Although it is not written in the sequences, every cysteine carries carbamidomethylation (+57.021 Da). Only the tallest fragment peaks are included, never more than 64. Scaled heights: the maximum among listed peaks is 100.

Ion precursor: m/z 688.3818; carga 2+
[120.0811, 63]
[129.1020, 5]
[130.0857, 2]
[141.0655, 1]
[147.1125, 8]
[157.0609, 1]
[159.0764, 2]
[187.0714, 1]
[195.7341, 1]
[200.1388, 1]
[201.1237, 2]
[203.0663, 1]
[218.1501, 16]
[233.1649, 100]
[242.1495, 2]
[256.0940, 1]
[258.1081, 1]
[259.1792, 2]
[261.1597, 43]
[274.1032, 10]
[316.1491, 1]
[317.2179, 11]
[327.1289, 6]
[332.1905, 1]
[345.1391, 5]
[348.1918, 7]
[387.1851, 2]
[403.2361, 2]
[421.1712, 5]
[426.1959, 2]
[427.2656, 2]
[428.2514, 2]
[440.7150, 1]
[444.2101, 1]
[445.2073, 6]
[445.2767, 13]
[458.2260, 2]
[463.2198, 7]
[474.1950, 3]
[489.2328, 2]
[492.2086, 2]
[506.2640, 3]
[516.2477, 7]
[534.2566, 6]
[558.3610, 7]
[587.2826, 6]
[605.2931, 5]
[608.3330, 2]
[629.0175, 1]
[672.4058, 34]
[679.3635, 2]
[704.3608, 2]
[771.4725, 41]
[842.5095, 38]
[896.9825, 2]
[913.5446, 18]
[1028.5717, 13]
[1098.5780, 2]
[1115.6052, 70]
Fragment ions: y1 = 147.11, y2 = 218.15, y3 = 317.22, y4 = 445.28, y5 = 558.36, y6 = 672.41, y7 = 771.47, y8 = 842.51, y9 = 913.54, y10 = 1028.57, y11 = 1115.61, b2 = 261.16, b3 = 348.19, b4 = 463.22, b5 = 534.26, b6 = 605.29, b7 = 704.36, y1-H2O = 129.10, y1-NH3 = 130.09, y2-H2O = 200.14, y2-NH3 = 201.12, y4-H2O = 427.27, y4-NH3 = 428.25, y11-NH3 = 1098.58, b4-H2O = 445.21, b5-H2O = 516.25, b6-H2O = 587.28, a2 = 233.16, a5 = 506.26, DA-CO internal = 159.08, DA internal = 187.07, SD internal = 203.07, LQ internal = 242.15, SDA-H2O internal = 256.09, DAA internal = 258.11, SDA internal = 274.10, LSD internal = 316.15, SDAA internal = 345.14, LSDA internal = 387.19, imm. F = 120.08
Best match: FLSDAAVNLQVAK (almost certain)
Mods: none
Elemental formula: C62H102N16O19
Mass error: -1.2 ppm
Share of listed intensity explained: 94%
Protein match: Secretoglobin family 1D member 4 (SCGB1D4, Q6XE38)
Position in protein: 36-48
Protein's organism: Homo sapiens
Neutral mass: 1374.749 Da

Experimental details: Taxon: Homo sapiens. Fragmentation = HCD.